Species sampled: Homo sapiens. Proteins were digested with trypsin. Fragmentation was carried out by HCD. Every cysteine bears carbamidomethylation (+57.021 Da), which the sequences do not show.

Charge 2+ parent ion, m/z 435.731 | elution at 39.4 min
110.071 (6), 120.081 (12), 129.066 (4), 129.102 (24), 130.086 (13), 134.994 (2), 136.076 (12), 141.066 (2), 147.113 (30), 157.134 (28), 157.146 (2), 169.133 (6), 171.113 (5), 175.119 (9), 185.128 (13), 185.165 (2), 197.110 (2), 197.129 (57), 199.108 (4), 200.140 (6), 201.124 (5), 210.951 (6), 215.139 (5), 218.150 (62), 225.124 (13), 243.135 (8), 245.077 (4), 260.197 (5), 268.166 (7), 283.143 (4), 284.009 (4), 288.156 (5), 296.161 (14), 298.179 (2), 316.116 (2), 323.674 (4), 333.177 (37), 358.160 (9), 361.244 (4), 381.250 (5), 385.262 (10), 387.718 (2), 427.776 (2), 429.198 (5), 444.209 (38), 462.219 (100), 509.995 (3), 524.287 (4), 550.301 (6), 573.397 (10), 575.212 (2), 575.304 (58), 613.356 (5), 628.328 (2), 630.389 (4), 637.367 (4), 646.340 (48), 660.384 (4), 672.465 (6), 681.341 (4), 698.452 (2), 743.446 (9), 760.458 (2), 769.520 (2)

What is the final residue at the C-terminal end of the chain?
Lysine, symbol K.

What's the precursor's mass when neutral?
Subtract 1.00728 from the m/z and multiply the result by 2: 869.447 Da.

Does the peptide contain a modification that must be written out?
Yes, report cyclisation to pyroglutamate on the N-terminus.

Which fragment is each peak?
147.113 y1 +K, 218.150 y2 +A, 333.177 y3 +D, 462.219 y4 +E, 575.304 y5 +L, 288.156 y5^2+, 646.340 y6 +A, 323.674 y6^2+, 225.124 b2 +(pyro)-QL, 296.161 b3 +A, 129.102 y1-18, 130.086 y1-17, 200.140 y2-18, 201.124 y2-17, 444.209 y4-18, 628.328 y6-18, 197.129 a2, 268.166 a3, 157.134 LA-28 internal, 185.128 LA internal, 215.139 LE-28 internal, 243.135 LE internal, 245.077 ED internal, 316.116 EDA internal, 358.160 LED internal, 429.198 ALED internal

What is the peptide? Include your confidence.
(pyro)-QLALEDAK (99%)